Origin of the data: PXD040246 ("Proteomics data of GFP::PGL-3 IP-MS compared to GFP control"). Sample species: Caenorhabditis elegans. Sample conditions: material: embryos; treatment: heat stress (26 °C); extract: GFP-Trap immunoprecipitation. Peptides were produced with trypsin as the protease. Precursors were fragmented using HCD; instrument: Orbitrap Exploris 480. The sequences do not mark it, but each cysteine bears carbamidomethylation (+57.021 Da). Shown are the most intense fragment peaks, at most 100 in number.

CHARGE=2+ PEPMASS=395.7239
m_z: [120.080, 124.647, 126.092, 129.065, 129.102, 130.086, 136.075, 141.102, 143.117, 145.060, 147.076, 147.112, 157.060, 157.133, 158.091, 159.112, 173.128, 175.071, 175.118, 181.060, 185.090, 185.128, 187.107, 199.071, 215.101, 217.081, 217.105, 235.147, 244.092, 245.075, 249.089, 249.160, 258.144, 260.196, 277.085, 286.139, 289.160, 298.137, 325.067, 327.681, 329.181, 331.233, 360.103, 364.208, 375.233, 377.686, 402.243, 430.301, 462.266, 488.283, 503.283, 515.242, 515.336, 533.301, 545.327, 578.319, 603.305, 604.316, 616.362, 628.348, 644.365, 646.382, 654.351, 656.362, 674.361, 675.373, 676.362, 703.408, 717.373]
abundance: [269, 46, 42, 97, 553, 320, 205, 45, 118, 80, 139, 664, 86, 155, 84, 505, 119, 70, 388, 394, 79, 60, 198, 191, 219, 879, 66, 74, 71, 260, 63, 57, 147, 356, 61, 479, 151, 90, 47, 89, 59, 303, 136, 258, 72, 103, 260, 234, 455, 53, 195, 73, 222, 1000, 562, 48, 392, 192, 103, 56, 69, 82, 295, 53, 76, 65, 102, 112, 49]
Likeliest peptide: SGIASVTR, firm
PTMs: none
Formula: C32H59N11O12
Theoretical neutral mass: 789.4345 Da
Mass error: -1.5 ppm
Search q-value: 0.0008
Source protein: Cell division cycle protein 27 homolog (mat-1, Q9N593)
Position in protein: 341-348
Stretches of unproven order: V6-T7
Peaks accounted for: 175.118 is y1 | 375.233 is y3 | 462.266 is y4 | 533.301 is y5 | 646.382 is y6 | 703.408 is y7 | 145.060 is b2 | 258.144 is b3 | 329.181 is b4 | 158.091 is y1-NH3